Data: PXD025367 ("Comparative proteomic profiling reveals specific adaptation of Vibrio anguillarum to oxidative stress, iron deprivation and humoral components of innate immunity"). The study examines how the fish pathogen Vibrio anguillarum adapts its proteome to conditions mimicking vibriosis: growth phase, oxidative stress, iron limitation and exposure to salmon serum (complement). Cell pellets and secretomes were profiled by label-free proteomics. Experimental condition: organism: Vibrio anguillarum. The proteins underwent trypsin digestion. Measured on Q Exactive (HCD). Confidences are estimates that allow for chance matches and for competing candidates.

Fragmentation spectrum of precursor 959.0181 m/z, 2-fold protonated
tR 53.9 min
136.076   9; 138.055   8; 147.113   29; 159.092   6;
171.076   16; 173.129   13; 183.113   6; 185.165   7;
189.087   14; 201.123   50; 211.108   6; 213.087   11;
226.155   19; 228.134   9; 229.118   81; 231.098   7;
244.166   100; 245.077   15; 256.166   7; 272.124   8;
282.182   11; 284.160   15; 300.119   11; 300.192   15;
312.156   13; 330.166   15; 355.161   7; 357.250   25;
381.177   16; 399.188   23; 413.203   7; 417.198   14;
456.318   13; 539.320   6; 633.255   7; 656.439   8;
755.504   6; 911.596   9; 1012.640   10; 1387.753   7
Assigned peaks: y1 147.113; int TS-H2O 171.076; int TS 189.087; a2 201.123; b2-H2O 211.108; int Q[+0.9840]T-H2O 213.087; y2-H2O 226.155; b2 229.118; int Q[+0.9840]T 231.098; y2 244.166; int DE 245.077; int GVV 256.166; int VSI-H2O 282.182; int VSI 300.192; b3-H2O 312.156; b3 330.166; y3 357.250; b4-H2O 399.188; b4 417.198; y4 456.318; y6 656.439; y7 755.504; y9 911.596; y10 1012.640; y13 1387.753
Match: VQ[+0.9840]TSIDEMTGVVSIVLPK
ID confidence: good, 95%
Modified residues: deamidation on Q2 | Elemental formula: C84H145N19O29S | Calculated monoisotopic mass: 1916.0176 Da | Intensity explained: 79% | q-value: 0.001 | Precursor neutral mass: 1916.022 Da | Stretches of unproven order: V1-Q2, D6-M8, G10-V11, S13-I14